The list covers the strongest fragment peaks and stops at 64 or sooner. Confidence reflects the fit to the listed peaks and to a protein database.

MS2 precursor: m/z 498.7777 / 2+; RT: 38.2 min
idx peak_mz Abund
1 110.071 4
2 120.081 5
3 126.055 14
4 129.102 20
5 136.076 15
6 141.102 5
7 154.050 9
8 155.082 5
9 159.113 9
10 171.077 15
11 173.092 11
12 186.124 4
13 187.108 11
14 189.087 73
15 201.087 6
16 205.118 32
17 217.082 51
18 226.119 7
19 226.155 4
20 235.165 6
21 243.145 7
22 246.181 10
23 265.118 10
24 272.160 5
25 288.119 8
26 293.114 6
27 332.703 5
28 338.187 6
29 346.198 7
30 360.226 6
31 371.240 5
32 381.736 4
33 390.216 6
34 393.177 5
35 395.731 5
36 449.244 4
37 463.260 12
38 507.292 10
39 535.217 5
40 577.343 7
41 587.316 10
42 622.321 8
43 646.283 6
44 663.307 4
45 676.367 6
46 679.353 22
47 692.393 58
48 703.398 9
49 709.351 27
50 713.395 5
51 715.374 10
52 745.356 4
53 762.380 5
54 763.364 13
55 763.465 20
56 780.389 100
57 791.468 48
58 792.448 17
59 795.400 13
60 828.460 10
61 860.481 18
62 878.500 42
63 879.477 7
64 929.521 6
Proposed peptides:
* KPNPNQISV, probability 0.90
PTMs: none
Chemical formula: C43H73N13O14
Monoisotopic mass: 995.5400 Da
Share of listed intensity explained: 8%
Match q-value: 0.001
Protein's organism: Homo sapiens
Observed mass: 995.541 Da
Residues the ladder does not order: K1-P2, N3-Q6
Peak assignments: 187.108 y2-H2O; 205.118 y2; 226.155 b2; 679.353 b6; 879.477 b8
Likely co-fragmented peptide: SEASDFNKV (2+), giving 217.082 b2; 246.181 y2; 288.119 b3; 360.226 y3; 507.292 y4; 622.321 y5; 709.351 y6; 780.389 y7

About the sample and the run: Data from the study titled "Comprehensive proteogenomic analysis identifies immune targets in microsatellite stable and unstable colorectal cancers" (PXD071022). The biological material was derived from Homo sapiens. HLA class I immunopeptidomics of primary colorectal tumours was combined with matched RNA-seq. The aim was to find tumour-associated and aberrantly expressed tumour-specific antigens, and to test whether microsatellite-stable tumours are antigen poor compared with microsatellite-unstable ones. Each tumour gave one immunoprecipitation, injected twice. The sample: material: primary tumor tissue (large intestine); clinical group: mucinous adenocarcinoma; extract: HLA class I peptides (W6/32 immunoprecipitation). No digest: the peptides were measured without adding a protease. The mass spectrometer used for acquisition was Orbitrap Ascend.